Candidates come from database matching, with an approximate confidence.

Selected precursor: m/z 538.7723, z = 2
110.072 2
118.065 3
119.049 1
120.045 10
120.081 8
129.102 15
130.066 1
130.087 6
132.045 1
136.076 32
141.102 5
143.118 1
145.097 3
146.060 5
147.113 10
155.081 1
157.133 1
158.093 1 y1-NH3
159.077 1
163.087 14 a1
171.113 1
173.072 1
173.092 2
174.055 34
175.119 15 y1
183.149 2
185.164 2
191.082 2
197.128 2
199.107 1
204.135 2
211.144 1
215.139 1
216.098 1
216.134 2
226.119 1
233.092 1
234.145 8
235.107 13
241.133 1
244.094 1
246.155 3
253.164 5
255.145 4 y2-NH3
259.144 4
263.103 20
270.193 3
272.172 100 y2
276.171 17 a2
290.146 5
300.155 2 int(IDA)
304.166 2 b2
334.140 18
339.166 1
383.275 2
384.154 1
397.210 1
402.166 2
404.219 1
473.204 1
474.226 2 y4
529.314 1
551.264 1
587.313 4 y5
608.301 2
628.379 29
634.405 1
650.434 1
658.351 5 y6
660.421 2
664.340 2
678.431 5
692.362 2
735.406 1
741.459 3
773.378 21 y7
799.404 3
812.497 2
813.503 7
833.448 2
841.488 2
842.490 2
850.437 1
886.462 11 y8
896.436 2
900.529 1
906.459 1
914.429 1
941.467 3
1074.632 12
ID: W[Trp->Kynurenin]IDALSDPR (prob. 0.90)
Theoretical neutral mass: 1075.5298 Da
Explained intensity: 37%
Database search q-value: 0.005
Source protein: Catalase (LOC100826491, I1HA44)
Precursor neutral mass: 1075.530 Da
Order not fixed by the main ion series: S6-D7

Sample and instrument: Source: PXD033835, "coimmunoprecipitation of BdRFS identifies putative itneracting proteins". Sample source (organism): Brachypodium distachyon. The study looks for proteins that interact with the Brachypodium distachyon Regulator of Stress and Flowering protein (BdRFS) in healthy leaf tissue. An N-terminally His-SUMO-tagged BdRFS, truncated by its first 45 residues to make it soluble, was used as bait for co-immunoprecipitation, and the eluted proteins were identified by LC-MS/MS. Sample conditions: material: leaf; health: healthy; extract: co-immunoprecipitation eluate, in-gel trypsin digest. Enzyme: trypsin. These spectra were measured on Q Exactive HF. Where isotope peaks gave a fragment's charge, it was converted to its singly charged m/z.